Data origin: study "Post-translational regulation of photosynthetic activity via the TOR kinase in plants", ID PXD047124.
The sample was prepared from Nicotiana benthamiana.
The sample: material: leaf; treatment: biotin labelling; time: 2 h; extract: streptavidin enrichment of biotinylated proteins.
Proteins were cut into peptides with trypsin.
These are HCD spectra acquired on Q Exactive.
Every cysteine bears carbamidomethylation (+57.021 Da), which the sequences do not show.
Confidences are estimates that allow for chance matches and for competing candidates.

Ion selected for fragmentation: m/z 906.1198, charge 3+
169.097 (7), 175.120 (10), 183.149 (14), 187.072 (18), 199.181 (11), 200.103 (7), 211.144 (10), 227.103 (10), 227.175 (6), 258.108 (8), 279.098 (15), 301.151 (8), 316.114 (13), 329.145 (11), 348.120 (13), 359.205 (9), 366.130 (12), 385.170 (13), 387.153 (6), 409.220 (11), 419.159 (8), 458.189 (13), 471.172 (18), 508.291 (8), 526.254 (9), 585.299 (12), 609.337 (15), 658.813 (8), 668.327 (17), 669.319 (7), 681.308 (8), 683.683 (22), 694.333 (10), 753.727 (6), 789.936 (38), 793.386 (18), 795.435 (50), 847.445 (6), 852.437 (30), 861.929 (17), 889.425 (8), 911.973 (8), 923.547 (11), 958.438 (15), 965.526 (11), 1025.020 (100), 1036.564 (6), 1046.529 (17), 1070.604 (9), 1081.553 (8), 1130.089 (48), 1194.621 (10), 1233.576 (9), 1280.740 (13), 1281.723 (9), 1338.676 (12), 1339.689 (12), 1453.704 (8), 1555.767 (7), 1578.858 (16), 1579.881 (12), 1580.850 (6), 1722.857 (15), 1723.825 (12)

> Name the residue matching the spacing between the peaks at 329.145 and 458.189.
Taking the difference yields 129.044, in agreement with glutamate (E), residue mass 129.043.

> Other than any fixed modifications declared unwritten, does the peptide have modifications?
Negative.

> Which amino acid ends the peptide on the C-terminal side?
Residue: arginine (R).

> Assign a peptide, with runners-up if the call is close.
1. AAGEEPLPEEDPSNPIFKPLPEPSR, 99%

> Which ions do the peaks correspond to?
[(1025.020, "y18++"), (795.435, "y7"), (1130.089, "y20++"), (789.936, "y14++"), (187.072, "internal GE"), (471.172, "internal PEED"), (668.327, "b7"), (1578.858, "y14"), (183.149, "internal PL-CO"), (316.114, "internal GEE"), (458.189, "b5"), (1280.740, "y11"), (585.299, "y5"), (329.145, "b4"), (923.547, "y8"), (211.144, "internal PL"), (175.120, "y1"), (227.103, "internal EP"), (1194.621, "y21++"), (1070.604, "y9"), (359.205, "y3"), (681.308, "internal PLPEED"), (1081.553, "y19++"), (258.108, "internal AGE"), (911.973, "y16++"), (301.151, "a4"), (200.103, "b3"), (387.153, "internal AGEE"), (847.445, "y15++")]

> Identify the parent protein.
Eukaryotic translation initiation factor 3 subunit H (LOC104217416, A0A1U7VU74, Nicotiana sylvestris), residues 277 to 301 (other genes whose proteins hold it: 1).